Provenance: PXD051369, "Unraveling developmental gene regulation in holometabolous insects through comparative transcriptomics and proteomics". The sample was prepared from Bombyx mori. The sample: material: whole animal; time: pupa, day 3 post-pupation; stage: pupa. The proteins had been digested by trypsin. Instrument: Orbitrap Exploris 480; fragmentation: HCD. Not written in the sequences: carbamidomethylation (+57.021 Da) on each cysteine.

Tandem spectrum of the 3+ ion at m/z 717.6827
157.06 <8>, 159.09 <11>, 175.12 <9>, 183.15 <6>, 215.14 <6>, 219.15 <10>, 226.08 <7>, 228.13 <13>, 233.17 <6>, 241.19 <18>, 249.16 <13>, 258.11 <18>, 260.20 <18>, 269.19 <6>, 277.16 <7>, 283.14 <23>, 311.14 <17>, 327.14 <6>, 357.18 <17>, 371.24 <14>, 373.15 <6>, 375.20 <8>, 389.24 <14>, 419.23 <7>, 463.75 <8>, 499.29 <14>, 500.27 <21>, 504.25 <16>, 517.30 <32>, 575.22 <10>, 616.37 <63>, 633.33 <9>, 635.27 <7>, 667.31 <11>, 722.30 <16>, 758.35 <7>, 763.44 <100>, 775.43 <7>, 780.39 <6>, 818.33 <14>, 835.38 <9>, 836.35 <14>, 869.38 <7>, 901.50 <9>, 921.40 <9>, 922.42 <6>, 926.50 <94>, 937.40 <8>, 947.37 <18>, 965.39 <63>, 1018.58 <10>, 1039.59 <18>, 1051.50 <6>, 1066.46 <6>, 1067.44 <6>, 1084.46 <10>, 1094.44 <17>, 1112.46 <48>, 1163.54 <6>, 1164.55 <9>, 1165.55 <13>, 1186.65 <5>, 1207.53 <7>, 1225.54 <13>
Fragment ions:
157.06,b2
226.08,b3-18
228.13,int. VQ
249.16,int. LY-28
258.11,int. QE
260.20,y2
277.16,int. LY
283.14,int. YF-28
311.14,int. YF
357.18,int. VQE
373.15,b4-18
375.20,int. FVQ
389.24,y3
463.75,y7^2+
499.29,y4-18
500.27,y4-17
504.25,int. FVQE
517.30,y4
616.37,y5
763.44,y6
818.33,b8-18
836.35,b8
926.50,y7
937.40,a9
947.37,b9-18
965.39,b9
1039.59,y8
1084.46,a10
1094.44,b10-18
1112.46,b10
1186.65,y9
1207.53,b11-18
1225.54,b11
First choice: [+42.0106]-GGSFSDKDEFLYFVQELK 80%; else other 20%
Measured neutral mass: 2150.026 Da